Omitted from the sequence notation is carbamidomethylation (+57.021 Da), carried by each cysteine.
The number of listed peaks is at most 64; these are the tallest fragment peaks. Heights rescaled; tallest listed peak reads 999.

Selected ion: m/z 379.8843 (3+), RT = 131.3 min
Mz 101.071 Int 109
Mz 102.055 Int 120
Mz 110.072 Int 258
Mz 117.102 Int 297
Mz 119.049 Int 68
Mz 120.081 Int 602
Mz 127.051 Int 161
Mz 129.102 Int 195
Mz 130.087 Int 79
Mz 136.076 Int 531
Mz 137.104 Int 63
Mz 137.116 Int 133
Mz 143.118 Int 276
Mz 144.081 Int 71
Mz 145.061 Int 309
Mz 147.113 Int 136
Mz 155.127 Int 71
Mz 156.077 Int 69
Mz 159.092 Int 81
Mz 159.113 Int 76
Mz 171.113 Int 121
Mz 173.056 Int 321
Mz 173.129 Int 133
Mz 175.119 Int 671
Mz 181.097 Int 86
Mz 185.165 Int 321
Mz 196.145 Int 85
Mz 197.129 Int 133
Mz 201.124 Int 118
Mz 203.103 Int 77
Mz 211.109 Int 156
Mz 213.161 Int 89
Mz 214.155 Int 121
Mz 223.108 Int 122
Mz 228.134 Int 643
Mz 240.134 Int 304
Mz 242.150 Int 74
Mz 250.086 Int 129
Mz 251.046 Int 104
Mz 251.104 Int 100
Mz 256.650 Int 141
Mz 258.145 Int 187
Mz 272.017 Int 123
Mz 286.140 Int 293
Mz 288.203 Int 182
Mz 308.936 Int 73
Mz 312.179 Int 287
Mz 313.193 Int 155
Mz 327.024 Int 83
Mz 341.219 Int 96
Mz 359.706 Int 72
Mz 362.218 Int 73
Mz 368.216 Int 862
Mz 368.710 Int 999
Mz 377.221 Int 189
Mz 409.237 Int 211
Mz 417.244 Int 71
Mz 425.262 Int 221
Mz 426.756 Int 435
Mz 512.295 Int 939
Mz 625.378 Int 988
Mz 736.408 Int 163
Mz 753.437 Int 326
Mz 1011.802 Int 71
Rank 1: DGLVQLSLHR
Confidence: almost certain
Precursor mass error: +0.8 ppm; Intensity explained: 66%; Measured neutral mass: 1136.631 Da; Order taken from the database: D1-G2
Assignments:
Mz 101.071 Int 109 [immonium Q]
Mz 102.055 Int 120 [?]
Mz 110.072 Int 258 [immonium H]
Mz 117.102 Int 297 [?]
Mz 119.049 Int 68 [?]
Mz 120.081 Int 602 [?]
Mz 127.051 Int 161 [?]
Mz 129.102 Int 195 [?]
Mz 130.087 Int 79 [?]
Mz 136.076 Int 531 [?]
Mz 137.104 Int 63 [?]
Mz 137.116 Int 133 [?]
Mz 143.118 Int 276 [int(GL-CO)]
Mz 144.081 Int 71 [?]
Mz 145.061 Int 309 [a2]
Mz 147.113 Int 136 [?]
Mz 155.127 Int 71 [?]
Mz 156.077 Int 69 [?]
Mz 159.092 Int 81 [?]
Mz 159.113 Int 76 [?]
Mz 171.113 Int 121 [int(GL)]
Mz 173.056 Int 321 [b2]
Mz 173.129 Int 133 [int(LS-CO)]
Mz 175.119 Int 671 [y1]
Mz 181.097 Int 86 [?]
Mz 185.165 Int 321 [int(LV-CO)]
Mz 196.145 Int 85 [?]
Mz 197.129 Int 133 [?]
Mz 201.124 Int 118 [int(LS)]
Mz 203.103 Int 77 [?]
Mz 211.109 Int 156 [?]
Mz 213.161 Int 89 [int(LV)]
Mz 214.155 Int 121 [int(QL-CO)]
Mz 223.108 Int 122 [?]
Mz 228.134 Int 643 [int(VQ)]
Mz 240.134 Int 304 [?]
Mz 242.150 Int 74 [int(QL)]
Mz 250.086 Int 129 [?]
Mz 251.046 Int 104 [?]
Mz 251.104 Int 100 [?]
Mz 256.650 Int 141 [y4^2]
Mz 258.145 Int 187 [a3]
Mz 272.017 Int 123 [?]
Mz 286.140 Int 293 [b3]
Mz 288.203 Int 182 [?]
Mz 308.936 Int 73 [?]
Mz 312.179 Int 287 [y2]
Mz 313.193 Int 155 [y5^2]
Mz 327.024 Int 83 [?]
Mz 341.219 Int 96 [int(LVQ)]
Mz 359.706 Int 72 [?]
Mz 362.218 Int 73 [?]
Mz 368.216 Int 862 [y6-H2O^2]
Mz 368.710 Int 999 [y6-NH3^2]
Mz 377.221 Int 189 [y6^2]
Mz 409.237 Int 211 [?]
Mz 417.244 Int 71 [?]
Mz 425.262 Int 221 [y3]
Mz 426.756 Int 435 [y7^2]
Mz 512.295 Int 939 [y4]
Mz 625.378 Int 988 [y5]
Mz 736.408 Int 163 [y6-NH3]
Mz 753.437 Int 326 [y6]
Mz 1011.802 Int 71 [?]

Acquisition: The sample is from Homo sapiens. The sample: material: prostate tissue (FFPE); method: Super-SILAC spike-in, Q Exactive; extract: whole cell protein extract, FASP, SAX fractionated. Digest: trypsin. Fragmentation | HCD.